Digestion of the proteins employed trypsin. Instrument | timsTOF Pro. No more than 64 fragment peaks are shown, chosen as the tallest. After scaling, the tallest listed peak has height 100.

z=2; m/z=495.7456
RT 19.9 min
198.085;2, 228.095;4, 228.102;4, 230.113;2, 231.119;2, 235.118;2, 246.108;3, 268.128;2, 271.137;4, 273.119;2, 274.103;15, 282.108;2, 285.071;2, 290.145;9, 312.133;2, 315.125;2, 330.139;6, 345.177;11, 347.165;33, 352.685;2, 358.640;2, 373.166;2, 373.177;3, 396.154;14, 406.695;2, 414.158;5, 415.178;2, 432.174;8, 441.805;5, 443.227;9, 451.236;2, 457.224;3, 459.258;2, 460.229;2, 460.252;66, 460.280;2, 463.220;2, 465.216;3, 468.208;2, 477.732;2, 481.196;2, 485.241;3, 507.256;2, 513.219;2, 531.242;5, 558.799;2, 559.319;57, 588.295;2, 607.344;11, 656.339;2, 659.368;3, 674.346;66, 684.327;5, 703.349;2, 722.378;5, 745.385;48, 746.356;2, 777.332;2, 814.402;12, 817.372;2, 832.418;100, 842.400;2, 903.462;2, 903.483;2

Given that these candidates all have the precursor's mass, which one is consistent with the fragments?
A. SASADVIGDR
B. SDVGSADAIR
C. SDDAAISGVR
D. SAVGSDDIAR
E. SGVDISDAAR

Option A. A count of matched b and y ions gives 11 for A, 2 for B, 1 for C, 2 for D and 1 for E.

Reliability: 99%
What each peak is:
290.145,y2
347.165,y3
460.252,y4
559.319,y5
674.346,y6
745.385,y7
832.418,y8
903.462,y9
246.108,b3
432.174,b5
531.242,b6
273.119,y2-NH3
330.139,y3-NH3
443.227,y4-NH3
656.339,y6-H2O
814.402,y8-H2O
228.095,b3-H2O
414.158,b5-H2O
230.113,int. ASA
274.103,int. SAD